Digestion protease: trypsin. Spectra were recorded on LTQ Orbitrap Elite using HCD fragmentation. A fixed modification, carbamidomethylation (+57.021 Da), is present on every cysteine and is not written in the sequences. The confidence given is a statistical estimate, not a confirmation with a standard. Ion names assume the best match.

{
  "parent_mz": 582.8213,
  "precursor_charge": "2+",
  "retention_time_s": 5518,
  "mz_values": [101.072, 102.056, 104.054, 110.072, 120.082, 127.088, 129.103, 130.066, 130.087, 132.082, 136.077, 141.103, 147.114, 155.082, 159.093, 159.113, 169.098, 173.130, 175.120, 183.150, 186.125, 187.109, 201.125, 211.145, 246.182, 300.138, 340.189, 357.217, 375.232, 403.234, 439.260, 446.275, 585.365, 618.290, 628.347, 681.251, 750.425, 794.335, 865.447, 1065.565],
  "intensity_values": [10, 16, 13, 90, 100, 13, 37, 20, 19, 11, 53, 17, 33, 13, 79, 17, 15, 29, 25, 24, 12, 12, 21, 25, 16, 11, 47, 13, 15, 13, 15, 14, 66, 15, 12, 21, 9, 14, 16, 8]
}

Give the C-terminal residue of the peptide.
Lysine [K].

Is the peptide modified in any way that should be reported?
No, nothing to report.

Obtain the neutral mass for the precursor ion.
A neutral mass of 1163.628 Da follows from (m/z − 1.00728) × 2.

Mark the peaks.
y1+: 147.114
y4+: 403.234
y7+: 750.425
y8+: 865.447
y10+: 1065.565
b2+: 187.109
y1-H2O+: 129.103
y1-NH3+: 130.087
b2-H2O+: 169.098
a2+: 159.113
Q immonium: 101.072
F immonium: 120.082

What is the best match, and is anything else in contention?
VSIDSFIGAQK [very high, 99%]